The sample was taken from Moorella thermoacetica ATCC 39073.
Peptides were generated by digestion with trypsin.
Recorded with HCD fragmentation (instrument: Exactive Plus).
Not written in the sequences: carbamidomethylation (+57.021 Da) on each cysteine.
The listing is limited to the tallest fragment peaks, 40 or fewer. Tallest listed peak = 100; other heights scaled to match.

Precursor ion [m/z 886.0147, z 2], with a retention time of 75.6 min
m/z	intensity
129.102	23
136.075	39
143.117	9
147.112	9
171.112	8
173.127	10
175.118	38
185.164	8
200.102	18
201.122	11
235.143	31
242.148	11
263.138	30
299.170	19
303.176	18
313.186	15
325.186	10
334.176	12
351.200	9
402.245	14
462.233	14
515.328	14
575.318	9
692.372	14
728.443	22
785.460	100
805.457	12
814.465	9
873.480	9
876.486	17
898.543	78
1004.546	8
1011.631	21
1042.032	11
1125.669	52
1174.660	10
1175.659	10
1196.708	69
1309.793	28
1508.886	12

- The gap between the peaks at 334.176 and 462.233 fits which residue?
  Here the gap is 128.057, a match for glutamine (Q) with its residue mass of 128.059.

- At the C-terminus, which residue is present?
  R, that is, arginine.

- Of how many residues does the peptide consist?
  17 amino acid residues.

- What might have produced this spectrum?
  YVAQLANLLGGGVLVQR - 0.99

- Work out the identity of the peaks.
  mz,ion
785.460,y8
898.543,y9
1196.708,y12
1125.669,y11
136.075,Y immonium
175.118,y1
235.143,a2
263.138,b2
1309.793,y13
728.443,y7
1011.631,y10
299.170,VAQ internal
200.102,AQ internal
303.176,y2
313.186,AQL internal
402.245,y3
462.233,b4
515.328,y4
334.176,b3
1508.886,y15
242.148,QL internal
575.318,b5
873.480,b8
143.117,VA-CO internal
171.112,VA internal

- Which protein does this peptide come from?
  FAD dependent oxidoreductase (Moth_2310, Q2RG42), residues 325 to 341 (shared; other genes: 3).

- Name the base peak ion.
  The ion at m/z 785.460 is y8, corresponding to the last 8 residues (GGGVLVQR), charge 1+.

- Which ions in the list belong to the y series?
  y1, y2, y3, y4, y7, y8, y9, y10, y11, y12, y13 and y15.